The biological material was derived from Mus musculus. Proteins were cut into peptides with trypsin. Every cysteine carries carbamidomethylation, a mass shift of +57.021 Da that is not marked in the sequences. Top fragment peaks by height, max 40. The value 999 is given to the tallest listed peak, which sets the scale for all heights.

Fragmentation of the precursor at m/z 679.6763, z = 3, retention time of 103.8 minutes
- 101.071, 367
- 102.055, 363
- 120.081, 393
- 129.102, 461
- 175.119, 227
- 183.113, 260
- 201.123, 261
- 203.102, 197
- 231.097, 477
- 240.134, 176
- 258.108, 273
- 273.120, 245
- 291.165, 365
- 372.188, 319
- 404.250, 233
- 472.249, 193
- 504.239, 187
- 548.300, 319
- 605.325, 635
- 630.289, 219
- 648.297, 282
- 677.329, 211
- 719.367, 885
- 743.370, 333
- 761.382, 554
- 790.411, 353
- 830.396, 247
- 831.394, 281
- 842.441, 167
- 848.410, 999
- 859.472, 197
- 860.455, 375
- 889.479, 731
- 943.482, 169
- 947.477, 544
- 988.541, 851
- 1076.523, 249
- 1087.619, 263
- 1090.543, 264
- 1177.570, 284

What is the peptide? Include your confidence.
EKGADFLVTEVENGGSLGSK 99%

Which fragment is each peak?
y9 848.410, y8 719.367, y7 605.325, b7 761.382, y10 947.477, TE internal 231.097, y1-H2O 129.102, imm F 120.081, b8 860.455, y3 291.165, a1 102.055, b7-H2O 743.370, b7-H2O++ 372.188, y6 548.300, y12 1177.570, b6 648.297, b10 1090.543, VT internal 201.123, VT-H2O internal 183.113, y11 1076.523, y9-H2O 830.396, y4 404.250, b6-H2O 630.289, TE-CO internal 203.102, b9-H2O++ 472.249, b2-H2O 240.134, b9-H2O 943.482, b8-H2O 842.441
Probable co-eluting peptide: GSQVVVIEMELR/2 at m/z 680.37, with y1 175.119, b3 273.120, y5 677.329, y6 790.411, y7 889.479, y9 1087.619